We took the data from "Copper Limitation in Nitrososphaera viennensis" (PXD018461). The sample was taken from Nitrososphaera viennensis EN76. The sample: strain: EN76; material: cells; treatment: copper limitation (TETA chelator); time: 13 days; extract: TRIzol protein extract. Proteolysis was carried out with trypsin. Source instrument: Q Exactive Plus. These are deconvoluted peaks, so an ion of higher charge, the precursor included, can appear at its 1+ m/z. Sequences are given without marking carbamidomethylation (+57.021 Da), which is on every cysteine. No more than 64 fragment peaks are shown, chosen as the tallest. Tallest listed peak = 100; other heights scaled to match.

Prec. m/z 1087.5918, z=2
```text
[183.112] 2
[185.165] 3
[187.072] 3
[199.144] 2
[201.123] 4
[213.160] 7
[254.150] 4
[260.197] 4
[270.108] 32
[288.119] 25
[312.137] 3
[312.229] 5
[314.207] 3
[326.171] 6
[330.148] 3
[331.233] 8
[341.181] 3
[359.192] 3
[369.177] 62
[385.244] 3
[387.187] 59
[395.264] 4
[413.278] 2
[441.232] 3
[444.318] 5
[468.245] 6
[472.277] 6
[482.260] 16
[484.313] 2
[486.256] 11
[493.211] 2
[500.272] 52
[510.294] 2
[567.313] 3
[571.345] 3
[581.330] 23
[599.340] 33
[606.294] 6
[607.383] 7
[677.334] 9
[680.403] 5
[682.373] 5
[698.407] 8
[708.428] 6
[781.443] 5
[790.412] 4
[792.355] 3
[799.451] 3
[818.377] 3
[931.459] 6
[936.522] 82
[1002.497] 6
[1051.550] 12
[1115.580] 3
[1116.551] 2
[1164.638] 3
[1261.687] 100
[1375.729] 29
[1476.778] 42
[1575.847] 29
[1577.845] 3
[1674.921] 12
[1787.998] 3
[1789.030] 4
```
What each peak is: 183.112 [int(TV-H2O)], 185.165 [int(VI-CO)], 187.072 [b2], 199.144 [int(VV)], 201.123 [int(TV)], 213.160 [int(VI)], 260.197 [y2], 270.108 [b3-H2O], 288.119 [b3], 312.137 [int(PMT-H2O)], 312.229 [int(VIV)], 314.207 [y3-NH3], 326.171 [int(PLD)], 330.148 [int(PMT)], 331.233 [y3], 359.192 [a4], 369.177 [b4-H2O], 385.244 [int(ATVI)], 387.187 [b4], 413.278 [int(TVIV)], 444.318 [y4], 472.277 [a5], 482.260 [b5-H2O], 493.211 [int(PMTY)], 500.272 [b5], 571.345 [a6], 581.330 [b6-H2O], 599.340 [b6], 606.294 [int(PMTYL)], 607.383 [y5], 677.334 [int(PMTYLA)], 680.403 [b7-H2O], 698.407 [b7], 708.428 [y6], 781.443 [b8-H2O], 799.451 [b8], 936.522 [y8], 1051.550 [y9], 1164.638 [y10], 1261.687 [y11], 1375.729 [y12], 1476.778 [y13], 1575.847 [y14], 1674.921 [y15], 1787.998 [y16]
Peptide matches:
1. DATVIVVTNPLDPMTYLALK (confidence 0.99)
Elemental formula: C99H164N22O30S
Calculated mass: 2173.1704 Da
Mass error: -0.6 ppm
Share of listed intensity explained: 91%
Species: Nitrososphaera viennensis
Precursor neutral mass: 2173.169 Da
Order taken from the database: D1-A2, P13-M14, L19-K20